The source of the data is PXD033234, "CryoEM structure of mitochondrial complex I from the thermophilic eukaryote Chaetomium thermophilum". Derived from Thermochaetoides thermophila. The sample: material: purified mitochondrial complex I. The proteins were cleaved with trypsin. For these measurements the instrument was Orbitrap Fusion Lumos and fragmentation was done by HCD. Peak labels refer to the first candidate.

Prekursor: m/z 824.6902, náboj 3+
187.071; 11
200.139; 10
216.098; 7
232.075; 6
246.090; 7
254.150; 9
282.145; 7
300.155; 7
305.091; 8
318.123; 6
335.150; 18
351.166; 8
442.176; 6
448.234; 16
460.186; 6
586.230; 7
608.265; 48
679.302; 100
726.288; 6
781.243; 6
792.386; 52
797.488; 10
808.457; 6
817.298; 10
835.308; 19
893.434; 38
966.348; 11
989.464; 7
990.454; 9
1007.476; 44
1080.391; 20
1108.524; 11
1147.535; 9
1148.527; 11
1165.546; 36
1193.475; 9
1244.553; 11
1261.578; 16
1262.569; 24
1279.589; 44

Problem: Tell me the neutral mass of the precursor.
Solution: 2471.049 Da, calculated as (m/z − 1.00728) × 3.

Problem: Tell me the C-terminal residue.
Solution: Residue: arginine (R).

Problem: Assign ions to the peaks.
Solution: y(2) +C[+57.0215]R = 335.150; y(3) +L = 448.234; y(4) +C[+57.0215] = 608.265; y(5) +A = 679.302; y(6) +L = 792.386; y(7) +T = 893.434; y(8) +N = 1007.476; y(9) +T = 1108.524; y(10) +G = 1165.546; y(11) +N = 1279.589; b(2) +EG = 187.071; b(3) +I = 300.155; b(4) +C[+57.0215] = 460.186; b(8) = 835.308; b(9) +M = 966.348; b(10) +N = 1080.391; b(11) +I = 1193.475; y(2)-NH3 = 318.123; y(8)-H2O = 989.464; y(8)-NH3 = 990.454; y(10)-H2O = 1147.535; y(10)-NH3 = 1148.527; y(11)-H2O = 1261.578; y(11)-NH3 = 1262.569; b(3)-H2O = 282.145; b(4)-H2O = 442.176; b(6)-H2O = 586.230; b(8)-H2O = 817.298; int TN = 216.098; int C[+57.0215]A = 232.075; int MN = 246.090; int C[+57.0215]GS = 305.091

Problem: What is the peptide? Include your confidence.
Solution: EGIC[+57.0215]GSC[+57.0215]AMNINGTNTLAC[+57.0215]LC[+57.0215]R
Estimated probability: 99%

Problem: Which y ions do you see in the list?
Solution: y2, y3, y4, y5, y6, y7, y8, y9, y10 and y11.

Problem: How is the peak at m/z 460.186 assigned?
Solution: For m/z 460.186, the assignment is b(4): the first 4 residues (EGIC), charge 1+.

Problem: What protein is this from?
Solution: Succinate dehydrogenase [ubiquinone] iron-sulfur subunit, mitochondrial (CTHT_0054850, G0SBU7, Chaetomium thermophilum), residues 111 to 132.